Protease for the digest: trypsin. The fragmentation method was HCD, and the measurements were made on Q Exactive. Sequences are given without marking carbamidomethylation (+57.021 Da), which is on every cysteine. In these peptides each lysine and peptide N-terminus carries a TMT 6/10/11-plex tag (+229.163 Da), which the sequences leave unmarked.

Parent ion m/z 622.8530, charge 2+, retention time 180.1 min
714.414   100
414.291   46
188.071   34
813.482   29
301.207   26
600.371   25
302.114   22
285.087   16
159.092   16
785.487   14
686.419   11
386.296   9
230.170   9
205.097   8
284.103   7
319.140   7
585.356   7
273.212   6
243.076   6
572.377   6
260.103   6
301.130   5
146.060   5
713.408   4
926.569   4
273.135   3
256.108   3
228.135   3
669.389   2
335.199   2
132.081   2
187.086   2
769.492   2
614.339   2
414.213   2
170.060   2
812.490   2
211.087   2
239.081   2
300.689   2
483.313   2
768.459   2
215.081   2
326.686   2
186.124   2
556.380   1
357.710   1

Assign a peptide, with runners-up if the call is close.
AIWNVINW [0.99]

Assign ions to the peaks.
| m/z | ion |
|---|---|
| 159.092 | imm W |
| 187.086 | y1-H2O |
| 205.097 | y1 |
| 228.135 | internal IN |
| 230.170 | cleaved tag |
| 273.212 | a1 |
| 301.130 | y2-H2O |
| 301.207 | b1 |
| 302.114 | y2-NH3 |
| 319.140 | y2 |
| 386.296 | a2 |
| 414.213 | y3-H2O |
| 414.291 | b2 |
| 572.377 | a3 |
| 600.371 | b3 |
| 614.339 | parent-NH3++ |
| 686.419 | a4 |
| 714.414 | b4 |
| 785.487 | a5 |
| 813.482 | b5 |
| 926.569 | b6 |

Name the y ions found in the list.
y1 and y2.

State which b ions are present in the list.
b1, b2, b3, b4, b5 and b6.

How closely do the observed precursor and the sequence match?
Using the theoretical m/z of 622.8531, one obtains an error of -0.1 ppm.